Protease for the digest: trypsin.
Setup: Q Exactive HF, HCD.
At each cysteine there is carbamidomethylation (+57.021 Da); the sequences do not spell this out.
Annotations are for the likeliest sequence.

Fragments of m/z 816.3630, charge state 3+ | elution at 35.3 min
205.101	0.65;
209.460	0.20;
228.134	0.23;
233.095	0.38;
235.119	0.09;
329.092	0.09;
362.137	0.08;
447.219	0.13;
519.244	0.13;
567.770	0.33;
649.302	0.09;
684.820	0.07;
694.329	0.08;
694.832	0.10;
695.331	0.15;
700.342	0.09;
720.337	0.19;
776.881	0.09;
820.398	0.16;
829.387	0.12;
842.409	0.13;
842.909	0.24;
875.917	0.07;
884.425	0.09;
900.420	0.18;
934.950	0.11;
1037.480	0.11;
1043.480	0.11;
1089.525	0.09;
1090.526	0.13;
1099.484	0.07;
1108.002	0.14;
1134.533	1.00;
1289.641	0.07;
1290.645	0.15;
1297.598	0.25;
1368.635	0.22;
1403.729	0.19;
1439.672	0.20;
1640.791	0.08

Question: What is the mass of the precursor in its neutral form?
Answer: The m/z less the proton mass (1.00728), all multiplied by 3, is 2446.067 Da.

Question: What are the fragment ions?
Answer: 205.101 a2, 233.095 b2, 235.119 int PH, 362.137 b3, 519.244 y8++, 567.770 y9++, 649.302 y10++, 684.820 y11++, 700.342 y5, 720.337 y12++, 776.881 y13++, 820.398 y14++, 829.387 y6, 875.917 y15-NH3++, 884.425 y15++, 900.420 y7, 934.950 y16++, 1037.480 y8, 1043.480 y18++, 1099.484 y19-NH3++, 1108.002 y19++, 1134.533 y9, 1297.598 y10, 1368.635 y11, 1439.672 y12

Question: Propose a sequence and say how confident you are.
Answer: {"TMEGCTQSLAAYPHAEAYYQR": "99%"}